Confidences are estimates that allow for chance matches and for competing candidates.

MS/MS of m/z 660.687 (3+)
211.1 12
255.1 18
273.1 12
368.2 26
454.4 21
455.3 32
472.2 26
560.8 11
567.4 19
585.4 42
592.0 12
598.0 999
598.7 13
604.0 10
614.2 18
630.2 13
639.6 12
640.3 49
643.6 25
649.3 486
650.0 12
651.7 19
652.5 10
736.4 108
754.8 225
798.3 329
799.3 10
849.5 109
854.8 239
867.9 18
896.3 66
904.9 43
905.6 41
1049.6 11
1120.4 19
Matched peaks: 472.2 y7++, 585.4 y9++ +QV, 754.8 y13++, 798.3 y14++ +S, 854.8 y15++ +L, 904.9 y16++ +T, 896.3 y16-H2O++, 598.0 y16-H2O+++, 368.2 b4-H2O+, 455.3 b5-H2O+, 736.4 b8-H2O+
Interpretation: GNTLSPALGQVTHFPVWR - very likely
Intensity explained: 69%
Backbone bonds with an ion: 6 of 17
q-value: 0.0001
Neutral mass: 1979.039 Da
Residues whose order the peaks leave open: G1-N2, P6-G9, Q10-V11, T12-R18

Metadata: Species listed for the study: Bathymodiolus thermophilus and Bathymodiolus azoricus. Enzyme: trypsin. Fragment masses are of low resolution, good to about 0.5 m/z.